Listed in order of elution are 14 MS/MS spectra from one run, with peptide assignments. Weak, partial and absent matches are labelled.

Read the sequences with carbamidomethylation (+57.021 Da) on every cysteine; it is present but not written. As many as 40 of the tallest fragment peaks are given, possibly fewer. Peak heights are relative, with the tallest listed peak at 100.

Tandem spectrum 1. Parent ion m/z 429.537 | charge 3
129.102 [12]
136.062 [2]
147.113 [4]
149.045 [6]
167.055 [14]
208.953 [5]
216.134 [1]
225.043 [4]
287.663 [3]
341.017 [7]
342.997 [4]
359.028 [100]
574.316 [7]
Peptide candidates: {"KSS(ph)DSKPGVSSK": 0.40, "KSSDS(ph)KPGVSSK": 0.30, "KS(ph)SDSKPGVSSK": 0.15}
These differ only in where the modification sits.
Organism: Homo sapiens
Peak identities for the first candidate:
129.102 → y1-18
147.113 → y1
216.134 → b2
287.663 → y6^2
574.316 → y6

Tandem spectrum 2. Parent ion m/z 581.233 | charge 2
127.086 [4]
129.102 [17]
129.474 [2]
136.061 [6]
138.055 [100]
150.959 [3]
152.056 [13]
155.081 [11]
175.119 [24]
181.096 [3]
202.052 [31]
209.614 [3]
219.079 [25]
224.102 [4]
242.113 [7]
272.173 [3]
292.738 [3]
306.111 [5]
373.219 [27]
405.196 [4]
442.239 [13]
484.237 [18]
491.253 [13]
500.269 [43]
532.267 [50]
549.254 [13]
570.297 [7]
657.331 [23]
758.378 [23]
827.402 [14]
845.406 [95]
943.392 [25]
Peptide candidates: {"AM(ox)STSQS(ph)PTR": 0.98}
Modified residues: oxidation on M2 and phosphorylation on S7 | Theoretical neutral mass: 1160.4533 Da | Backbone bonds with an ion: 4 of 9 | Organism: Homo sapiens
Peak identities:
155.081 → b2-64
175.119 → y1
219.079 → b2
242.113 → b3-64
306.111 → b3
373.219 → y3
442.239 → y4-98
570.297 → y5-98
657.331 → y6-98
758.378 → y7-98
845.406 → y8-98
943.392 → y8

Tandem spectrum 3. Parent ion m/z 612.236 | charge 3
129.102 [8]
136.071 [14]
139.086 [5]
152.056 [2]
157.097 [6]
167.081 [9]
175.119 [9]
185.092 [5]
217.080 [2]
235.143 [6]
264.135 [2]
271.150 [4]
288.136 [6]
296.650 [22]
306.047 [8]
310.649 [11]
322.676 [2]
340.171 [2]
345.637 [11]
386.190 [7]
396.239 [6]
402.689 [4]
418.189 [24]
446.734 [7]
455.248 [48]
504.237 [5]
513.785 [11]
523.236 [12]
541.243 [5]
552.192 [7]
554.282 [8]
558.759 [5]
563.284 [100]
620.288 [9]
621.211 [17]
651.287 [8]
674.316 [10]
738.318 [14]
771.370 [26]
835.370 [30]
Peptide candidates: {"RNS(ph)NS(ph)PPSPSSM(ox)NQR": 0.80, "RNS(ph)NSPPS(ph)PSSM(ox)NQR": 0.15}
These differ only in where the modification sits.
Organism: Homo sapiens
Peak identities for the first candidate:
175.119 → y1
271.150 → b2
340.171 → b3-98
386.190 → y7-64^2
418.189 → y7^2
552.192 → b4
558.759 → y10^2
621.211 → b5-98
651.287 → y5
674.316 → y6-64
738.318 → y6
771.370 → y7-64
835.370 → y7

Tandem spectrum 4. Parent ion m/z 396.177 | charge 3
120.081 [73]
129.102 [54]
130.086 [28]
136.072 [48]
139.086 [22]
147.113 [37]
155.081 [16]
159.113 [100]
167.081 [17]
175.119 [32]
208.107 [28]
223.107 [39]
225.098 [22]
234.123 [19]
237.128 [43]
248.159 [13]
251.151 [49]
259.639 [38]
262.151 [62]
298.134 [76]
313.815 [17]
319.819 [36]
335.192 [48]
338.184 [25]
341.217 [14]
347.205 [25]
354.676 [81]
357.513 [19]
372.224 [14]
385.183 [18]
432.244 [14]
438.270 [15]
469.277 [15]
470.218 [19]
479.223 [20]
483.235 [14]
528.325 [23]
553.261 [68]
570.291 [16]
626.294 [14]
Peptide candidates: {"LHSYSS(ph)PSTK": 0.65, "LHSYS(ph)SPSTK": 0.30}
These differ only in where the modification sits.
Organism: Homo sapiens
Peak identities for the first candidate:
129.102 → y1-18
130.086 → y1-17
147.113 → y1
248.159 → y2
251.151 → b2
335.192 → y3
338.184 → b3
432.244 → y4
483.235 → b4-18

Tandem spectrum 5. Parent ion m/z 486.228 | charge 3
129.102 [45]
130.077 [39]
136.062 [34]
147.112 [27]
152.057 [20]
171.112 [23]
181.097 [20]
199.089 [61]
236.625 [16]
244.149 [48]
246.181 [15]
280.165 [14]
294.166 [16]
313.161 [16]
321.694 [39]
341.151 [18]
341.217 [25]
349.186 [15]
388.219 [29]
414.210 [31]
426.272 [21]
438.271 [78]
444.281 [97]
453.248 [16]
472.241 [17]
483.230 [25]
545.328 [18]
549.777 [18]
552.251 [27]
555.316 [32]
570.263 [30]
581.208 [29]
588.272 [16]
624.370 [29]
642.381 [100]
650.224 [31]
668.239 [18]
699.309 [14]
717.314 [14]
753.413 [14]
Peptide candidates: {"RSS(ph)TSSEPTPTVK": 0.45, "RS(ph)STSSEPTPTVK": 0.45, "RSST(ph)SSEPTPTVK": 0.05}
These differ only in where the modification sits.
Organism: Homo sapiens
Peak identities for the first candidate:
129.102 → y1-18
147.112 → y1
246.181 → y2
313.161 → b3-98
321.694 → y6^2
414.210 → b4-98
426.272 → y4-18
444.281 → y4
545.328 → y5
581.208 → b5-18
588.272 → b6-98
624.370 → y6-18
642.381 → y6
668.239 → b6-18
717.314 → b7-98
753.413 → y7-18

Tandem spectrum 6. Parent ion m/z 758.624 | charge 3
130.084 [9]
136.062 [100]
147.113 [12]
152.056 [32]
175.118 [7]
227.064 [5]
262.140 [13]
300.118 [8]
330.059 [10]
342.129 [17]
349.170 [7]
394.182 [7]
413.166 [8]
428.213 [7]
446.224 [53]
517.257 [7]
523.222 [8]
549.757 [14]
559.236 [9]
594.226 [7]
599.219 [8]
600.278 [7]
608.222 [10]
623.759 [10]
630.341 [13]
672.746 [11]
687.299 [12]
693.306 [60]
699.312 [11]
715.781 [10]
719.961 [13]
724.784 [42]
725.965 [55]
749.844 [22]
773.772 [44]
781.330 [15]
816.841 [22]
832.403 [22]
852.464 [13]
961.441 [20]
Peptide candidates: {"(pyro)-QRGS(ph)ETGS(ph)ETHESDLAPSDK": 0.60, "(pyro)-QRGS(ph)ET(ph)GSETHESDLAPSDK": 0.15, "(pyro)-QRGS(ph)ETGSET(ph)HESDLAPSDK": 0.10, "(pyro)-QRGSET(ph)GS(ph)ETHESDLAPSDK": 0.10}
These differ only in where the modification sits.
Organism: Homo sapiens
Peak identities for the first candidate:
130.084 → y1-17
147.113 → y1
262.140 → y2
300.118 → internal PSD
349.170 → y3
394.182 → b4-98
428.213 → y4-18
446.224 → y4
517.257 → y5
523.222 → b5-98
549.757 → y10^2
600.278 → y11^2
608.222 → b11-98^2
630.341 → y6
672.746 → b12-98^2
699.312 → y13-98^2
725.965 → precursor-98^3
773.772 → b14-98^2
832.403 → y8
961.441 → y9

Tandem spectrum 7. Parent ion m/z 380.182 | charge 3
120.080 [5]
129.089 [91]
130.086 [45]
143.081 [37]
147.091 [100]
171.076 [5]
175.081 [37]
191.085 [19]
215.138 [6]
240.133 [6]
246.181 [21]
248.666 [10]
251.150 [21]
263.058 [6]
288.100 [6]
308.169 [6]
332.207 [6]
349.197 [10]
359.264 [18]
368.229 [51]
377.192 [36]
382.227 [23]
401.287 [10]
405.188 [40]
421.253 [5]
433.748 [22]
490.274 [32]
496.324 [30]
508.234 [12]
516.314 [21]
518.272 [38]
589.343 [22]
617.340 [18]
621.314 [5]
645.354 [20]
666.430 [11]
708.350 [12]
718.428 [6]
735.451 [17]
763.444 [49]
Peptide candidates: {"SSMS(ph)GLHLVK": 0.99}
Modified residues: phosphorylation on S4 | Theoretical neutral mass: 1137.5253 Da | Backbone bonds with an ion: 4 of 9 | Organism: Homo sapiens
Peak identities:
130.086 → y1-17
246.181 → y2
248.666 → y4^2
288.100 → b3-18
308.169 → internal GLH
359.264 → y3
368.229 → y7-98^2
421.253 → internal GLHL
433.748 → y8-98^2
496.324 → y4
666.430 → y6
735.451 → y7-98

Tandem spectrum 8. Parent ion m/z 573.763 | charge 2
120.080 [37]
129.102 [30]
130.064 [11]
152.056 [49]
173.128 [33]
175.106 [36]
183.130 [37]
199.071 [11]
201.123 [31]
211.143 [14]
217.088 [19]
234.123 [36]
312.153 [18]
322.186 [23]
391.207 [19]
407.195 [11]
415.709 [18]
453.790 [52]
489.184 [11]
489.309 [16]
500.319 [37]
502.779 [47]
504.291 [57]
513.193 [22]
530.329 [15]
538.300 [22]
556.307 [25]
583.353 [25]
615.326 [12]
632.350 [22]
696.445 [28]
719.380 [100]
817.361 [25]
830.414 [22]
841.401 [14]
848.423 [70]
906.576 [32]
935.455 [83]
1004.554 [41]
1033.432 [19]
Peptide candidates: {"LSESQLS(ph)FR": 0.99}
Modified residues: phosphorylation on S7 | Theoretical neutral mass: 1145.5118 Da | Backbone bonds with an ion: 5 of 8 | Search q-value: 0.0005 | Organism: Homo sapiens
Peak identities:
120.080 → immonium F
173.128 → a2
201.123 → b2
312.153 → b3-18
322.186 → y2
391.207 → y3-98
489.184 → y3
504.291 → y4-98
632.350 → y5-98
719.380 → y6-98
817.361 → y6
848.423 → y7-98
935.455 → y8-98
1033.432 → y8

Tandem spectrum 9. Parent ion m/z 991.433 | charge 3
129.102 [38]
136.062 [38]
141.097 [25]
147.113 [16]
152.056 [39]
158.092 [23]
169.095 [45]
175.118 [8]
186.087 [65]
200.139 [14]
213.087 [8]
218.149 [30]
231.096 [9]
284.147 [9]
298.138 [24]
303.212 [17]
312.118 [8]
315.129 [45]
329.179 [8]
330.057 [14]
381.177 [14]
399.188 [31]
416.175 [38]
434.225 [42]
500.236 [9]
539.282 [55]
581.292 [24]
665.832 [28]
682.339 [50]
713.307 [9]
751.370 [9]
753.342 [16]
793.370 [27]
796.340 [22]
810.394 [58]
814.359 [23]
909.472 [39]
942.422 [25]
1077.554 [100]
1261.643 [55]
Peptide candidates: {"NAETPAETPTTAEACS(ph)PSPAVQTFSEAK": 0.95}
Modified residues: phosphorylation on S16 | Theoretical neutral mass: 2971.2794 Da | Backbone bonds with an ion: 14 of 27 | Organism: Homo sapiens
Peak identities:
129.102 → y1-18
147.113 → y1
158.092 → a2
186.087 → b2
200.139 → y2-18
213.087 → internal ET-18
218.149 → y2
231.096 → internal ET
298.138 → internal PAE
315.129 → b3
329.179 → y3-18
399.188 → internal AETP
416.175 → b4
434.225 → y4
500.236 → internal PTTAE
539.282 → y10^2
581.292 → y5
665.832 → y13-98^2
682.339 → y6
713.307 → b7
793.370 → y7-17
796.340 → b8-18
810.394 → y7
814.359 → b8
909.472 → y8
1077.554 → y10
1261.643 → y12

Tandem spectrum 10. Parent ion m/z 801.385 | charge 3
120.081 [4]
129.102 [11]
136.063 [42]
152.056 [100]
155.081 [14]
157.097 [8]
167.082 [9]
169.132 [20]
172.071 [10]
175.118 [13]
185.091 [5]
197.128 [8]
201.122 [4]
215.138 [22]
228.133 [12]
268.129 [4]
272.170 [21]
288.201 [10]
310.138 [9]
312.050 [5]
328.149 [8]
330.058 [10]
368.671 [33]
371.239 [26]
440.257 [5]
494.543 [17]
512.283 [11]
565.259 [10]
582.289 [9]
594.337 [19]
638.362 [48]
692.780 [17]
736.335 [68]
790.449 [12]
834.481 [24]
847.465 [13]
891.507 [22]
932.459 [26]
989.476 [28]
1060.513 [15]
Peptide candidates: {"GNLNLSPTSPETMAGPVPTS(ph)PVR": 0.90}
Modified residues: phosphorylation on S20 | Theoretical neutral mass: 2401.1349 Da | Backbone bonds with an ion: 8 of 22 | Organism: Homo sapiens
Peak identities:
155.081 → internal GP
157.097 → internal SP-28
167.082 → internal SP-18
169.132 → internal PV-28
172.071 → b2
175.118 → y1
185.091 → internal SP
197.128 → internal PV
201.122 → internal LS
228.133 → internal NL
268.129 → b3-17
310.138 → internal PET-18
328.149 → internal PET
368.671 → y6^2
371.239 → y3
440.257 → y4-98
512.283 → b5
582.289 → b6-17
638.362 → y6-98
736.335 → y6
834.481 → y8-98
891.507 → y9-98
932.459 → y8
989.476 → y9
1060.513 → y10

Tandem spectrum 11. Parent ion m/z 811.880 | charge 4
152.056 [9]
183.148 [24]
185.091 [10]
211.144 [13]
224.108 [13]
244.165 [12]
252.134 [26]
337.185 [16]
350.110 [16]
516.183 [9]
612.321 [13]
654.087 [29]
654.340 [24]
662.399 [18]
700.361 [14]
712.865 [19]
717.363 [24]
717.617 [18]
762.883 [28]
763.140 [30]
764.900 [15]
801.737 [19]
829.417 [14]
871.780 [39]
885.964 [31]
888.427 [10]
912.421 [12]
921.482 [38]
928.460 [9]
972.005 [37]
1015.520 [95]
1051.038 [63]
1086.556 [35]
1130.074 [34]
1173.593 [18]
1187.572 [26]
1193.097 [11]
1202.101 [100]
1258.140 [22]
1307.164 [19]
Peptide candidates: {"S(ph)LS(ph)PSPLGSSAASTALERPSFLSQTGHGVSR": 0.70, "SLS(ph)PS(ph)PLGSSAASTALERPSFLSQTGHGVSR": 0.20, "S(ph)LSPS(ph)PLGSSAASTALERPSFLSQTGHGVSR": 0.05}
These differ only in where the modification sits.
Organism: Homo sapiens
Peak identities for the first candidate:
183.148 → internal PL-28
185.091 → internal PS
211.144 → internal PL
350.110 → b3-98
612.321 → y6
764.900 → y14^2
801.737 → y24^3
829.417 → y15^2
871.780 → y26^3
885.964 → y16^2
921.482 → y17^2
928.460 → y9
972.005 → y18^2
1015.520 → y19^2
1051.038 → y20^2
1086.556 → y21^2
1130.074 → y22^2
1173.593 → y23^2
1193.097 → y24-18^2
1202.101 → y24^2
1307.164 → y26^2

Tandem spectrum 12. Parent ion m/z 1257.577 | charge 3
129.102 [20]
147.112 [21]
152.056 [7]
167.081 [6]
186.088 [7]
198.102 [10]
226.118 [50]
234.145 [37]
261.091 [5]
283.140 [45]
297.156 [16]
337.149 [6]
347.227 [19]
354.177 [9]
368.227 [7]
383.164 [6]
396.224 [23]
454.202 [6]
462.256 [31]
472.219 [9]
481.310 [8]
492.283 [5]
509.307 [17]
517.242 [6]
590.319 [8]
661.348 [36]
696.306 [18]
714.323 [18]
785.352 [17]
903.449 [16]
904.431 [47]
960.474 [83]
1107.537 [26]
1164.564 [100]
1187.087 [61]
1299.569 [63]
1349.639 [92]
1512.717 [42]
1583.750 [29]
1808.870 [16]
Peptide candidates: {"ASGAGGAGGQAYS(ph)PGQPQGLLGPQAYGQGFGGGQAQDLSK": 0.90}
Modified residues: phosphorylation on S13 | Theoretical neutral mass: 3769.7122 Da | Backbone bonds with an ion: 17 of 39 | Organism: Homo sapiens
Peak identities:
129.102 → y1-18
147.112 → y1
186.088 → internal GQ
226.118 → internal QP
234.145 → y2
283.140 → internal PGQ
297.156 → internal PQA
347.227 → y3
354.177 → internal QPQ
383.164 → b6-18
396.224 → internal PQGL
454.202 → b7-18
462.256 → y4
472.219 → b7
509.307 → internal PQGLL
517.242 → internal PQAYG
590.319 → y5
661.348 → y6
696.306 → b10-18
714.323 → b10
785.352 → b11
903.449 → y9
960.474 → y10
1107.537 → y11
1164.564 → y12
1299.569 → b16-98
1349.639 → y14
1512.717 → y15
1583.750 → y16
1808.870 → y18

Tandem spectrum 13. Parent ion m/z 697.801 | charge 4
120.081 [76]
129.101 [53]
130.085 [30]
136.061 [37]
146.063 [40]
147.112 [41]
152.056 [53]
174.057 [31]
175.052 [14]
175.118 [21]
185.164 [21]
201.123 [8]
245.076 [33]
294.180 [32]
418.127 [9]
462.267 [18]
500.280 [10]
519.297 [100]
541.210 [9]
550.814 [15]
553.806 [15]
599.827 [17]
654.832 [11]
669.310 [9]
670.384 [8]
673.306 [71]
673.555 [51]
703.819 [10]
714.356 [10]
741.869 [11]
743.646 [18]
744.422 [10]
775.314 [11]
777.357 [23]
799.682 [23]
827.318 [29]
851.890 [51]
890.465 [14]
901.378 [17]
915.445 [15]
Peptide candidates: {"MEDLDQS(ph)PLVSSSDS(ph)PPRPQPAFK": 0.80}
Peak identities:
120.081 → immonium F
129.101 → y1-18
130.085 → y1-17
147.112 → y1
294.180 → y2
462.267 → y4
519.297 → y9^2
553.806 → y10-98^2
654.832 → y12-98^2
673.306 → precursor-98^4
673.555 → precursor-98^4 M+1
703.819 → y12^2
741.869 → y14-98^2

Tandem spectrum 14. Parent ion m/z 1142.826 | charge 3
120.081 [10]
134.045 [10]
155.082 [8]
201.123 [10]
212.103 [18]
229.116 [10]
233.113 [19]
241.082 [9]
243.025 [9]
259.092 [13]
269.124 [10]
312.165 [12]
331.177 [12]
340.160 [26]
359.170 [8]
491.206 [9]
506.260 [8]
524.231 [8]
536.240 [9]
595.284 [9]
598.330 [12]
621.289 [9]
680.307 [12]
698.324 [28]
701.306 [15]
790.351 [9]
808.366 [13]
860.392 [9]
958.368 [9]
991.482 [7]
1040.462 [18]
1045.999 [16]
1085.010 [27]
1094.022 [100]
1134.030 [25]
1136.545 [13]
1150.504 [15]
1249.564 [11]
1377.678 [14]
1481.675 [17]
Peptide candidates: {"LYQSAGGMPGGMPGGFPGGGAPPSGGASS(ph)GPTIEEVD": 0.25, "LYQSAGGMPGGMPGGFPGGGAPPSGGAS(ph)SGPTIEEVD": 0.15, "LYQSAGGMPGGMPGGFPGGGAPPS(ph)GGASSGPTIEEVD": 0.10, "LYQSAGGMPGGMPGGFPGGGAPPSGGASSGPT(ph)IEEVD": 0.10}
These differ only in where the modification sits.
Peak identities for the first candidate:
120.081 → immonium F
134.045 → y1
233.113 → y2
790.351 → b8-18
808.366 → b8
1150.504 → b12
1481.675 → y16-98

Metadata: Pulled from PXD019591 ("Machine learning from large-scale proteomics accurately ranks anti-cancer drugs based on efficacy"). Sample: Homo sapiens. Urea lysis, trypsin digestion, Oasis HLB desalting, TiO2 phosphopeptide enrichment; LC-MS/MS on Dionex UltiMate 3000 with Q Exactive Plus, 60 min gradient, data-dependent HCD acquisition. Experimental condition: material: cancer cell line. Digestion was done with trypsin. The experiment used Q Exactive Plus as its mass spectrometer.